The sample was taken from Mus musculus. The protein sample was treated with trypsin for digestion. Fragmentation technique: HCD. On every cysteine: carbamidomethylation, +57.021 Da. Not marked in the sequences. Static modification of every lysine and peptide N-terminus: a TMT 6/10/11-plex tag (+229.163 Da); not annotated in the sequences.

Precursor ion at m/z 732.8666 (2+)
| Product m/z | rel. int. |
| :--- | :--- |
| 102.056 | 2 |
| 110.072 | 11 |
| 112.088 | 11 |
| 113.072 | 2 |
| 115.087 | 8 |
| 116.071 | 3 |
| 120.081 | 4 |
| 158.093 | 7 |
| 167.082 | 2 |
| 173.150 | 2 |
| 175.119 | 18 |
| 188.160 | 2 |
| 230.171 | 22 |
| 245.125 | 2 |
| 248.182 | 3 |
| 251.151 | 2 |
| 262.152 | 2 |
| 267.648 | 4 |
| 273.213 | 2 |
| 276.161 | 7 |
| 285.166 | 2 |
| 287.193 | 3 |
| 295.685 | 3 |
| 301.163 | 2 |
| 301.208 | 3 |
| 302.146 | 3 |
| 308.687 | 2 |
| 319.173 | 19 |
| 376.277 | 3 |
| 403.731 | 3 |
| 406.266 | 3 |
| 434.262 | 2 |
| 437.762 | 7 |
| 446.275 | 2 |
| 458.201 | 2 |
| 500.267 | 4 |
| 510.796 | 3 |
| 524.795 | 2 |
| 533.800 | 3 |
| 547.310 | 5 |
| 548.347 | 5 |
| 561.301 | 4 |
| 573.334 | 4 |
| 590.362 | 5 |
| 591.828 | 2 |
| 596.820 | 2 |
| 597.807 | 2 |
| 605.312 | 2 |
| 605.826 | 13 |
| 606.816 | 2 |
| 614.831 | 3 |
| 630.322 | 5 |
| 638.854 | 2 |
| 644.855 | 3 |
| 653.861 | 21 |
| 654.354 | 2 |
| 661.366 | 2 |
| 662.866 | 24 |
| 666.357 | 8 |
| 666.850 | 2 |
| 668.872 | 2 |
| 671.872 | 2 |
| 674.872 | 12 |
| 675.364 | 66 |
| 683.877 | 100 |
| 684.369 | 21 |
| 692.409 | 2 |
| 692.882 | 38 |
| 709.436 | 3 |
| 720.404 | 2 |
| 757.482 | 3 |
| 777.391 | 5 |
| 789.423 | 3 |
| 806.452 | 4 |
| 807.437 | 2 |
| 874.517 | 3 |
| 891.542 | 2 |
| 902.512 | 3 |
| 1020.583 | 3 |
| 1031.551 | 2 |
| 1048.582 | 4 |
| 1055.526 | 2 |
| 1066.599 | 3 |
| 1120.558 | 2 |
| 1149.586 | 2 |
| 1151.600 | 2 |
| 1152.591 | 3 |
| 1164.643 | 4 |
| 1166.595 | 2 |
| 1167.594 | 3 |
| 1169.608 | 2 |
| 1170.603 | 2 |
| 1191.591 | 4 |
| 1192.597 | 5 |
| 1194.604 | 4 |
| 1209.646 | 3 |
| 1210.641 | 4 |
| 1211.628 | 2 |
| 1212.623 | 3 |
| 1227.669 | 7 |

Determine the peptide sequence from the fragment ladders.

Precursor m/z 732.8666 at 2+ works out to 1463.719 Da neutral mass.

y ions, from the C-terminus, starting at water plus a proton (19.018):
y1 175.119: +156.101 = R
y2 262.152: +87.033 = S
y3 319.173: +57.021 = G
y5 561.301: +242.128 = perhaps E + L/I (order unknown)
From the final y ion to the full peptide (MH+): 903.42 = an unread stretch

From a start of one proton (1.007), the b ions read from the N-terminal end:
b1 287.193: +286.186 = G with the terminal +229.16
b2 434.262: +147.069 = F
b3 590.362: +156.100 = R

Joining the ladders at b 590.362 and y 561.301: 314.07 = an unread stretch

Reading, N- to C-terminus: GFR[314.07][242.128]GSR (unresolved stretches are given as masses).

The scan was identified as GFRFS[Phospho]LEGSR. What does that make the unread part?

314.07: FS[Phospho], 314.067 by calculation
242.128: LE, 242.127 by calculation
The whole peptide comes to 1463.713 Da, against 1463.719 measured.

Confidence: 99%
Peak annotations:
175.119: y1
262.152: y2
319.173: y3
561.301: y5
287.193: b1
434.262: b2
590.362: b3
158.093: y1-NH3
245.125: y2-NH3
301.163: y3-H2O
302.146: y3-NH3
630.322: y6-H3PO4
777.391: y7-H3PO4
573.334: b3-NH3
720.404: b4-NH3
806.452: b5-H3PO4
403.731: b5-H3PO4++
1048.582: b7-H3PO4
524.795: b7-H3PO4++
596.820: b9-H3PO4++
406.266: a2
683.877: precursor-H3PO4++
102.056: Imm-E
112.088: Imm-R-NH3
120.081: Imm-F
230.171: tag ion